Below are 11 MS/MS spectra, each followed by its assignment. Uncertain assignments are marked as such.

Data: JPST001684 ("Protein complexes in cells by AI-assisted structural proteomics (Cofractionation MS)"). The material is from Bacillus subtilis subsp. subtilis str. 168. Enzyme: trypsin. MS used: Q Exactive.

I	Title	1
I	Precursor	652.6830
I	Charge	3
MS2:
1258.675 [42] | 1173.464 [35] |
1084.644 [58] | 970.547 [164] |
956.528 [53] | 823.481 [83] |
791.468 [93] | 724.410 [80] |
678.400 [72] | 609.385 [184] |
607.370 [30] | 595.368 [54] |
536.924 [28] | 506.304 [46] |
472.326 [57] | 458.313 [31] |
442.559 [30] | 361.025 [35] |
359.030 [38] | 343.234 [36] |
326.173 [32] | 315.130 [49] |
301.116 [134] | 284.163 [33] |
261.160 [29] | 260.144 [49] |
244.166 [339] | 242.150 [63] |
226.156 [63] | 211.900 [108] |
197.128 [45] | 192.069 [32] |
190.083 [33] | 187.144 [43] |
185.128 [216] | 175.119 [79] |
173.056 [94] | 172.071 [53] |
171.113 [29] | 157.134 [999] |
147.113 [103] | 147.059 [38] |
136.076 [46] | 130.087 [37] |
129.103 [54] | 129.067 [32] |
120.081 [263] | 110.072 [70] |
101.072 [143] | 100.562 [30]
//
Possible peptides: unidentified

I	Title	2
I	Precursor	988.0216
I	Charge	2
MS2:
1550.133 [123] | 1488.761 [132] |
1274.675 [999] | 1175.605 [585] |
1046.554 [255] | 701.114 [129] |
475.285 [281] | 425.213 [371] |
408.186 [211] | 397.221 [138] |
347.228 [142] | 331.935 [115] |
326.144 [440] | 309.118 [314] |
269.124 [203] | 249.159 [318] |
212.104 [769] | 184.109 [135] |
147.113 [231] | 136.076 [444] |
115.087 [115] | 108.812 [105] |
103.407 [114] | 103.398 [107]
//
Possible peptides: unidentified

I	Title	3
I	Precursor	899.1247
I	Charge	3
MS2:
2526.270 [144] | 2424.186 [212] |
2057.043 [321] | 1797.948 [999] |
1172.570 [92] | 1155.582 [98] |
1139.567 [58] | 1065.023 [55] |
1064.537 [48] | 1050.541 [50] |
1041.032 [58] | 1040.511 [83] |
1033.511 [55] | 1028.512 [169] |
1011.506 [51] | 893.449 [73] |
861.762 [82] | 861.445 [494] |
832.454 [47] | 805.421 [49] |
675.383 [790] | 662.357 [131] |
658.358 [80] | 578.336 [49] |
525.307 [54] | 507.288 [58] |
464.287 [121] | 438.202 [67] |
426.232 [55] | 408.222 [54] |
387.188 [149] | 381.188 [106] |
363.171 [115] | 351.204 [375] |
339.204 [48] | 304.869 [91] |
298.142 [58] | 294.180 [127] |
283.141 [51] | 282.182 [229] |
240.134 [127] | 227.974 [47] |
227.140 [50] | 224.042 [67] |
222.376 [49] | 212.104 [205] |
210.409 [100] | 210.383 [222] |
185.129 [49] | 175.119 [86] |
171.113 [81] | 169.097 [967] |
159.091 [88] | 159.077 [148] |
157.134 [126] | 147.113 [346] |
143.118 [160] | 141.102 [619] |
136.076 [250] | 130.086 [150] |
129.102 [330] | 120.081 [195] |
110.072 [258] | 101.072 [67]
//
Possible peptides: no peptide assigned

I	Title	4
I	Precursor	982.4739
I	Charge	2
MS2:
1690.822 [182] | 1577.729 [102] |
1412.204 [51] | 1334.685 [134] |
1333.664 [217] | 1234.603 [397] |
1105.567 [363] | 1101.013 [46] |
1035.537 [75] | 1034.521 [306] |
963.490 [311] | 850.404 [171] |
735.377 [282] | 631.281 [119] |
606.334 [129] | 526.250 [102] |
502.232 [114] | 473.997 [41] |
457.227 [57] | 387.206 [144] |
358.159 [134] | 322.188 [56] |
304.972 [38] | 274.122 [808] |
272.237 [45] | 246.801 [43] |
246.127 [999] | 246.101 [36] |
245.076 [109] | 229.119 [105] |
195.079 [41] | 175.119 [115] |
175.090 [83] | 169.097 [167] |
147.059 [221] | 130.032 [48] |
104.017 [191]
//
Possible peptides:
- C[+71.0371]VLDEVEAALDEANVFR (90%)
Annotated peaks: 175.119: y(1) | 322.188: y(2) | 606.334: y(5) | 735.377: y(6) | 850.404: y(7) | 963.490: y(8) | 1034.521: y(9) | 1105.567: y(10) | 1234.603: y(11) | 1333.664: y(12) | 1577.729: y(14) | 1690.822: y(15) | 274.122: b(2) | 387.206: b(3) | 502.232: b(4) | 631.281: b(5) | 147.059: a(1) | 246.127: a(2) | 229.119: internal LD | 245.076: internal DE | 358.159: internal LDE | 457.227: internal VLDE

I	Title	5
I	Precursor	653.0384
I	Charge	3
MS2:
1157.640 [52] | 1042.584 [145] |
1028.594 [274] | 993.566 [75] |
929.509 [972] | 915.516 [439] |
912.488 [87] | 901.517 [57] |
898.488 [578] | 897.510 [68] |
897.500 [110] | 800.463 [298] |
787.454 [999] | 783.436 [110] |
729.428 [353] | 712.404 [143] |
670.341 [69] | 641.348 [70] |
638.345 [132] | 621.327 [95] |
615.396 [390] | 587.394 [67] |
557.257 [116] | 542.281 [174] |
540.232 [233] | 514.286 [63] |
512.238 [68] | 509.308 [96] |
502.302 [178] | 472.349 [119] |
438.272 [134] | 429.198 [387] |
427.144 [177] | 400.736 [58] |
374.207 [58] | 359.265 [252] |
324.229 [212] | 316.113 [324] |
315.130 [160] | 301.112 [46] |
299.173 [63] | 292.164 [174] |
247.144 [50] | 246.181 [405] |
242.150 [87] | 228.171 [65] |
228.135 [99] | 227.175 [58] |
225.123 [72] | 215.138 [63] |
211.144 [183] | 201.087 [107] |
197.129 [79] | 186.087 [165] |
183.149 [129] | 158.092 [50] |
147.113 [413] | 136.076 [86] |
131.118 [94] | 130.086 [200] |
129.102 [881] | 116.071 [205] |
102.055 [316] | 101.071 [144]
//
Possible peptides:
- KYPLLNAEIQGD(+14.02)ELIVK (55%)
- KYPLLNAEIQGDE(+14.02)LIVK (30%)
Annotated peaks (top candidate): 147.113: y(1) | 246.181: y(2) | 359.265: y(3) | 472.349: y(4) | 787.454: y(7) | 915.516: y(8) | 1028.594: y(9) | 1157.640: y(10) | 292.164: b(2) | 502.302: b(4) | 729.428: b(6) | 800.463: b(7) | 400.736: b(7)(2+) | 929.509: b(8) | 1042.584: b(9) | 129.102: y(1)-H2O | 130.086: y(1)-NH3 | 228.171: y(2)-H2O | 897.500: y(8)-H2O | 898.488: y(8)-NH3 | 712.404: b(6)-NH3 | 783.436: b(7)-NH3 | 912.488: b(8)-NH3 | 670.341: b(12)-NH3(2+) | 901.517: a(8) | 158.092: internal NA-CO | 183.149: internal PL-CO | 186.087: internal NA | 201.087: internal AE | 211.144: internal PL | 227.175: internal LL | 228.135: internal LN | 242.150: internal IQ | 299.173: internal LNA | 315.130: internal NAE | 316.113: internal GD(+14.02)E | 324.229: internal PLL | 374.207: internal YPL | 429.198: internal GD(+14.02)EL | 438.272: internal PLLN | 509.308: internal PLLNA | 638.345: internal PLLNAE | 101.071: imm(Q) | 102.055: imm(E) | 136.076: imm(Y)

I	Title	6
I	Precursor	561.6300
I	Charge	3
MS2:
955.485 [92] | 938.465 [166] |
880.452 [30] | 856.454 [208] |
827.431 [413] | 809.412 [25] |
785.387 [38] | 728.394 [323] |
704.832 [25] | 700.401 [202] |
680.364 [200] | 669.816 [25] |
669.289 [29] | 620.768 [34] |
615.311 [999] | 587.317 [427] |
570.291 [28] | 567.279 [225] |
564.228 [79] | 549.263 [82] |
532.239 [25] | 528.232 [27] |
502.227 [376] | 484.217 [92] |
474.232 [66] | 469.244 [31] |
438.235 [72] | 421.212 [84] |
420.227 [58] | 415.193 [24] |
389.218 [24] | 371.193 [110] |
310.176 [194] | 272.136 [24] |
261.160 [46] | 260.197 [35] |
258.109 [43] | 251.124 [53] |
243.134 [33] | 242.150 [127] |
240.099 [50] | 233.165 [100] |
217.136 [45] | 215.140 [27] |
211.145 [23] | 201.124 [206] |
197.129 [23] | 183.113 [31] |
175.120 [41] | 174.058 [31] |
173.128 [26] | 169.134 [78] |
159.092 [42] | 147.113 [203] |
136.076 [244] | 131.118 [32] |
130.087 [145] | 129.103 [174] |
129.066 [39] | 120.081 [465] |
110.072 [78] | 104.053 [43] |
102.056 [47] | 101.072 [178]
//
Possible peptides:
- RDE(+14.02)SIIQFIEQYK (80%)
- R(+14.02)DESIIQFIEQYK (5%)
- RD(+14.02)ESIIQFIEQYK (5%)
Annotated peaks (top candidate): 147.113: y(1) | 310.176: y(2) | 438.235: y(3) | 567.279: y(4) | 680.364: y(5) | 827.431: y(6) | 955.485: y(7) | 272.136: b(2) | 415.193: b(3) | 502.227: b(4) | 615.311: b(5) | 728.394: b(6) | 856.454: b(7) | 129.103: y(1)-H2O | 130.087: y(1)-NH3 | 420.227: y(3)-H2O | 421.212: y(3)-NH3 | 549.263: y(4)-H2O | 809.412: y(6)-H2O | 938.465: y(7)-NH3 | 469.244: y(7)-H2O(2+) | 484.217: b(4)-H2O | 474.232: a(4) | 587.317: a(5) | 700.401: a(6) | 173.128: internal SI-CO | 183.113: internal SI-H2O | 201.124: internal SI | 215.140: internal IE-CO | 233.165: internal FI-CO | 240.099: internal EQ-H2O | 242.150: internal IQ | 243.134: internal IE | 258.109: internal EQ | 261.160: internal FI | 371.193: internal IEQ | 389.218: internal IQF | 101.072: imm(Q) | 102.056: imm(E) | 120.081: imm(F) | 136.076: imm(Y)

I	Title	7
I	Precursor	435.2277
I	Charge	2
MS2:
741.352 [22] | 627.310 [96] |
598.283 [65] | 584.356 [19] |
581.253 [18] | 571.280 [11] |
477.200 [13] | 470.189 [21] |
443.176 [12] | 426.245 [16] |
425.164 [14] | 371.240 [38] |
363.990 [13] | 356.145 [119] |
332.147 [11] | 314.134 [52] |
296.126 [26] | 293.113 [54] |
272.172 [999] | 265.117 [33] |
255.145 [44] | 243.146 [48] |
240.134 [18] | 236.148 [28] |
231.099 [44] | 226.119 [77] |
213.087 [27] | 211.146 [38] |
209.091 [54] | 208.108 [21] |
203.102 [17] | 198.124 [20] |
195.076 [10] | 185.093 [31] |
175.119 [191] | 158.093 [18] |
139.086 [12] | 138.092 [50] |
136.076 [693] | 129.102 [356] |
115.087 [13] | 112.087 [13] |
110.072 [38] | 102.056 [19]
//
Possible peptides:
- KNPE(+14.02)DPR (55%)
- KNPED(+14.02)PR (30%)
Annotated peaks (top candidate): 175.119: y(1) | 272.172: y(2) | 627.310: y(5) | 741.352: y(6) | 243.146: b(2) | 598.283: b(5) | 158.093: y(1)-NH3 | 255.145: y(2)-NH3 | 226.119: b(2)-NH3 | 581.253: b(5)-NH3 | 185.093: internal DP-CO | 213.087: internal DP | 356.145: internal PE(+14.02)D | 470.189: internal NPE(+14.02)D | 112.087: imm(R-NH3)

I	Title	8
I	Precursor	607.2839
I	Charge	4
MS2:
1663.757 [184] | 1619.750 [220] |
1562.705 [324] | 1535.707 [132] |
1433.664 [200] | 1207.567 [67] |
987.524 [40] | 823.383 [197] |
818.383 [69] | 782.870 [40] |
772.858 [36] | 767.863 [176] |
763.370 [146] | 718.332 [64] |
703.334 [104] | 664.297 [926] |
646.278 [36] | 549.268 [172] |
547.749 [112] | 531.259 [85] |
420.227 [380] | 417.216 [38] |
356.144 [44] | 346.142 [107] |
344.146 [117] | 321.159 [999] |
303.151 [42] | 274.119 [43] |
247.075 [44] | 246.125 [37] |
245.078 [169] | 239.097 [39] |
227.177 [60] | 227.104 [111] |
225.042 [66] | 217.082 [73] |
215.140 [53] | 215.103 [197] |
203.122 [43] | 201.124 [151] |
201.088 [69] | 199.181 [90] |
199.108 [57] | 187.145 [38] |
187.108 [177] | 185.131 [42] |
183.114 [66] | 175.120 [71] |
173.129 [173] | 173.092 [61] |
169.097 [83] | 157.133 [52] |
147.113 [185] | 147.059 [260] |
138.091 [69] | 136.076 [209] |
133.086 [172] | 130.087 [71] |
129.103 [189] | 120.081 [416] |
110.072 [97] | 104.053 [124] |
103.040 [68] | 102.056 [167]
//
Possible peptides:
- VDMVLIQQEIPEETVDEVC(+71.04)K + a calcium ion in place of two protons (+37.947 Da) (site open) (40%)
Annotated peaks: 147.113: y(1) | 321.159: y(2) | 420.227: y(3) | 549.268: y(4) | 664.297: y(5) | 763.370: y(6) | 215.103: b(2) | 346.142: b(3) | 1207.567: b(10) | 1433.664: b(12) | 1562.705: b(13) | 1663.757: b(14) | 129.103: y(1)-H2O | 130.087: y(1)-NH3 | 303.151: y(2)-H2O | 531.259: y(4)-H2O | 646.278: y(5)-H2O | 187.108: a(2) | 173.129: internal TV-CO | 183.114: internal TV-H2O | 199.108: internal PE-CO | 199.181: internal LI-CO | 201.124: internal TV | 217.082: internal DE-CO | 227.104: internal PE | 227.177: internal LI | 245.078: internal DE | 246.125: internal VC[+71.0371]-CO | 247.075: internal DM | 274.119: internal VC[+71.0371] | 344.146: internal VDE | 356.144: internal PEE | 102.056: imm(E) | 104.053: imm(M)

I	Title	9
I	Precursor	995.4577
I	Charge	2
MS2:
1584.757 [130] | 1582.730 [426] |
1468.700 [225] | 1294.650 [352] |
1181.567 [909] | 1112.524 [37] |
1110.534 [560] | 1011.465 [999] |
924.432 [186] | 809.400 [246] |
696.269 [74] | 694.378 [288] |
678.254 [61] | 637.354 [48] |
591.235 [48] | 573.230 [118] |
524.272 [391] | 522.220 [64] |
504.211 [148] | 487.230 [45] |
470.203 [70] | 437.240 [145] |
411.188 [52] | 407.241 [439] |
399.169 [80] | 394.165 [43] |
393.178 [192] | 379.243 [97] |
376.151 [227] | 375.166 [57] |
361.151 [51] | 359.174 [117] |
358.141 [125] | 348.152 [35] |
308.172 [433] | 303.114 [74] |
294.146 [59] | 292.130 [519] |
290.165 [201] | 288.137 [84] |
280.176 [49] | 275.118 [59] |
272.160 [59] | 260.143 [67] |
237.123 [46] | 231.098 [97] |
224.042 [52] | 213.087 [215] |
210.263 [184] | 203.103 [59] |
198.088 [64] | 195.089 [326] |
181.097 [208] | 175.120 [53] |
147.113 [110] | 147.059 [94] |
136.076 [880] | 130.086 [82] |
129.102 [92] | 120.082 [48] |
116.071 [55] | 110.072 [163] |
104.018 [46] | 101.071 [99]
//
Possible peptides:
- ETYQC[+71.0371]LAVSDDGLSFE[+14.0157]K (40%)
Annotated peaks: 147.113: y(1) | 437.240: y(3) | 524.272: y(4) | 637.354: y(5) | 694.378: y(6) | 809.400: y(7) | 924.432: y(8) | 1011.465: y(9) | 1110.534: y(10) | 1181.567: y(11) | 1294.650: y(12) | 1468.700: y(13) | 231.098: b(2) | 394.165: b(3) | 522.220: b(4) | 696.269: b(5) | 129.102: y(1)-H2O | 130.086: y(1)-NH3 | 272.160: y(2)-H2O | 213.087: b(2)-H2O | 376.151: b(3)-H2O | 504.211: b(4)-H2O | 678.254: b(5)-H2O | 203.103: a(2) | 260.143: internal C[+71.0371]L-CO | 275.118: internal QC[+71.0371]-CO | 288.137: internal C[+71.0371]L | 292.130: internal YQ | 303.114: internal QC[+71.0371] | 359.174: internal C[+71.0371]LA | 375.166: internal TYQ-H2O | 393.178: internal TYQ | 101.071: imm(Q) | 120.082: imm(F) | 136.076: imm(Y)

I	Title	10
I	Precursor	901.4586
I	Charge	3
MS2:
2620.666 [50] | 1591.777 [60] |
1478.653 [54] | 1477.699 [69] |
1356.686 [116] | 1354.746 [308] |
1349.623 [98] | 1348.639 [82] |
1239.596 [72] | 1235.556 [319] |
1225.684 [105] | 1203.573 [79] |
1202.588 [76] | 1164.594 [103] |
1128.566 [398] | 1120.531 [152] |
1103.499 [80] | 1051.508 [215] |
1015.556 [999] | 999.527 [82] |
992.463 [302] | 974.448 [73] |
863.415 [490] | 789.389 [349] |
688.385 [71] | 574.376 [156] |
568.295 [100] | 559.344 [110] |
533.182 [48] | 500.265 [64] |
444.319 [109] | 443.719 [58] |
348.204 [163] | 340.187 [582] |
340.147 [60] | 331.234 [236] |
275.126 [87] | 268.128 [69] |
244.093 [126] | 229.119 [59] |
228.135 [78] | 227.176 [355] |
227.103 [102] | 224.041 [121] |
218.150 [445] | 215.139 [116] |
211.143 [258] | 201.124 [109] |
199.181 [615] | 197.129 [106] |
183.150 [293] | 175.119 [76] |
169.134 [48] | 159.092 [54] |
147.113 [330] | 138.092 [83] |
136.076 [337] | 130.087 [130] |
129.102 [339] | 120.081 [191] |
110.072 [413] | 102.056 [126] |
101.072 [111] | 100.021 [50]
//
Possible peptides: unassigned

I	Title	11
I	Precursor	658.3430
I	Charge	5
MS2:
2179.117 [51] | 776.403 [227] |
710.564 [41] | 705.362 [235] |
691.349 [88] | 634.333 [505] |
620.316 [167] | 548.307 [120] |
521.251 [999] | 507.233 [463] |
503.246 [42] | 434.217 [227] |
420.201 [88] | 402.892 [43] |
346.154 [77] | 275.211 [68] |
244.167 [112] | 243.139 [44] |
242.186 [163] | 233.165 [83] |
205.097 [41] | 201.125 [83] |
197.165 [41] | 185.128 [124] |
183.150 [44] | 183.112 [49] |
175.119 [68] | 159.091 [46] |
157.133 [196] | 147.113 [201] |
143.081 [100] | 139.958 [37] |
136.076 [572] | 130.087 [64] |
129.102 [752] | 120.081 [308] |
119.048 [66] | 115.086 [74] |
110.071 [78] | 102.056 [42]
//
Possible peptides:
- LKEELNIPVMHDDQHGTAVVTLAAAISAC[+71.0371]R[+14.0157] (25%)
Annotated peaks: 434.217: y(3) | 521.251: y(4) | 634.333: y(5) | 705.362: y(6) | 776.403: y(7) | 242.186: b(2) | 346.154: y(2)-NH3 | 503.246: y(4)-H2O | 102.056: imm(E) | 110.071: imm(H)